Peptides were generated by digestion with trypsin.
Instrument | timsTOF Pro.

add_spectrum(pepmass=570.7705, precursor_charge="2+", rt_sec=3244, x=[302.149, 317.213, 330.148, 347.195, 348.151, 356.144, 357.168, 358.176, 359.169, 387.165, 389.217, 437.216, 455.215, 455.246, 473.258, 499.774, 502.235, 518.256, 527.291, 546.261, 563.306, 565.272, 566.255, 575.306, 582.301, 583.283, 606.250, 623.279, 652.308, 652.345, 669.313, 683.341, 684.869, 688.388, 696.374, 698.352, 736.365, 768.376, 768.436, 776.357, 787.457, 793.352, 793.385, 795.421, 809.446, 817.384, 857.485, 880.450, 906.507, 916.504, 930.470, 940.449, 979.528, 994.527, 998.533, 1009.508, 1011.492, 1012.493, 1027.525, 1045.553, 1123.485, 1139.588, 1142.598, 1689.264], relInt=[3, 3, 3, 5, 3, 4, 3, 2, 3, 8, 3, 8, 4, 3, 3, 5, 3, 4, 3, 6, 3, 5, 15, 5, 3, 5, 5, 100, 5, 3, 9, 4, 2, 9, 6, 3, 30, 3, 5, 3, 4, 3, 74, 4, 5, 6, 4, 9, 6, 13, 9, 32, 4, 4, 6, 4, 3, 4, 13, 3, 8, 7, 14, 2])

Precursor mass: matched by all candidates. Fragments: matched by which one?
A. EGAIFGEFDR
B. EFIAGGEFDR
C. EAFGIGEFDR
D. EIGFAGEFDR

C, EAFGIGEFDR. Matched b and y ions stand at 5 for A, 5 for B, 9 for C and 5 for D.

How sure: firm, 99%
Ion assignments:
* 623.279 = y5
* 793.385 = y7
* 940.449 = y8
* 736.365 = y6
* 566.255 = y4
* 437.216 = y3
* 387.165 = b4-H2O
* 606.250 = y5-NH3
* 518.256 = b5
* 330.148 = b3-H2O
* 348.151 = b3
* 389.217 = AFGI internal
* 776.357 = y7-NH3
* 1011.492 = y9